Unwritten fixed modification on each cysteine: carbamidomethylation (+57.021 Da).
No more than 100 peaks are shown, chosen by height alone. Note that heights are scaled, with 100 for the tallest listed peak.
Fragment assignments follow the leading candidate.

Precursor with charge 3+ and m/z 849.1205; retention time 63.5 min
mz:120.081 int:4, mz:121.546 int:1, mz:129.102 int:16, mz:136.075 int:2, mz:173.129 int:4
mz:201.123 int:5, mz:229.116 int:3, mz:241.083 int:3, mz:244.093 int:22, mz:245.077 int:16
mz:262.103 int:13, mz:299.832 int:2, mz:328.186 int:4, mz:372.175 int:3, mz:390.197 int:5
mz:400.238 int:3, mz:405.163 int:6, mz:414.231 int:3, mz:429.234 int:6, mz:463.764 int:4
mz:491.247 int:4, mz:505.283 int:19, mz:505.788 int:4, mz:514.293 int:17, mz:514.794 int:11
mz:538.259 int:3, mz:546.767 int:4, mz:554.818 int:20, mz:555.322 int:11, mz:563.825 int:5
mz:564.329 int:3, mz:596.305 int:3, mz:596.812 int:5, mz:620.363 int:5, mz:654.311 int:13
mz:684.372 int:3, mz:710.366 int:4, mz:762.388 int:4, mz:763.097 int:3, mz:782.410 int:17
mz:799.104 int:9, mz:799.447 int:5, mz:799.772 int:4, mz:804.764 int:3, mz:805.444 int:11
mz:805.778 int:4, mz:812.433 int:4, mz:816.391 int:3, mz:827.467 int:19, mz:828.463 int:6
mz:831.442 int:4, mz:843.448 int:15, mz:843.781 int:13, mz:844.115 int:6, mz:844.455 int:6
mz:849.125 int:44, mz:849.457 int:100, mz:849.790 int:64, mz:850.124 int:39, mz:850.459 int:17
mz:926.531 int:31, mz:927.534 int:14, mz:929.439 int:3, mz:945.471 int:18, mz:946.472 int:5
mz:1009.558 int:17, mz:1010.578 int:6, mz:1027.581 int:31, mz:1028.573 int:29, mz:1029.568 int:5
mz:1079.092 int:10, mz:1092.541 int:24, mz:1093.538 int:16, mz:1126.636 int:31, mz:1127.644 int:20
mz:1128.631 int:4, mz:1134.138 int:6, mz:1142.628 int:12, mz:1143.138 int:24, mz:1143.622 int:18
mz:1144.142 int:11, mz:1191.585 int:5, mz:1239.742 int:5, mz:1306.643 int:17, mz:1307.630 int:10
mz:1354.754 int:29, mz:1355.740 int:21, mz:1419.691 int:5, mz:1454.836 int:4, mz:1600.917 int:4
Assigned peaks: 262.103 -> y2, 390.197 -> y3, 491.247 -> y4, 654.311 -> y5, 782.410 -> y6, 945.471 -> y7, 1092.541 -> y8, 546.767 -> y8^2+, 1191.585 -> y9, 596.305 -> y9^2+, 1306.643 -> y10, 1419.691 -> y11, 710.366 -> y11^2+, 763.097 -> y19^3+, 372.175 -> b3, 827.467 -> b7, 414.231 -> b7^2+, 926.531 -> b8, 463.764 -> b8^2+, 1027.581 -> b9, 514.293 -> b9^2+, 1126.636 -> b10, 563.825 -> b10^2+, 1239.742 -> b11, 620.363 -> b11^2+, 1354.754 -> b12, 1600.917 -> b14, 1142.628 -> b19^2+, 244.093 -> y2-18, 245.077 -> y2-17, 538.259 -> y8-17^2+, 1079.092 -> y18-17^2+, 241.083 -> b2-18, 1009.558 -> b9-18, 505.283 -> b9-18^2+, 554.818 -> b10-18^2+, 1134.138 -> b19-17^2+, 843.448 -> parent-17^3+, 849.125 -> parent^3+, 173.129 -> internal VT-28, 201.123 -> internal VT, 229.116 -> internal DL, 328.186 -> internal VID, 429.234 -> internal TVID, 120.081 -> imm. F, 136.075 -> imm. Y, 505.788 -> b9-18^2+ 13C, 514.794 -> b9^2+ 13C, 555.322 -> b10-18^2+ 13C, 564.329 -> b10^2+ 13C, 828.463 -> b7 13C, 843.781 -> parent-17^3+ 13C, 844.115 -> parent-17^3+ 13C2, 844.455 -> parent-17^3+ 13C3, 849.457 -> parent^3+ 13C, 849.790 -> parent^3+ 13C2, 850.124 -> parent^3+ 13C3, 927.534 -> b8 13C, 946.472 -> y7 13C, 1093.538 -> y8 13C, 1127.644 -> b10 13C, 1143.138 -> b19^2+ 13C
Putative IDs:
1. (+42.01)-TDLLRSVVTVIDVFYKYTKQD (very strong, 99%)
Mods: acetylation on the N-terminus; Calculated mass: 2544.3476 Da; Explained intensity: 80%; Source protein: Filaggrin-2 (FLG2, Q5D862); Protein positions: 2-22; Protein's organism: Homo sapiens; Observed mass: 2544.340 Da; Order taken from the database: T1-D2, L4-V7, Q20-D21

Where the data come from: The material is from Homo sapiens. Which fragmentation method? HCD.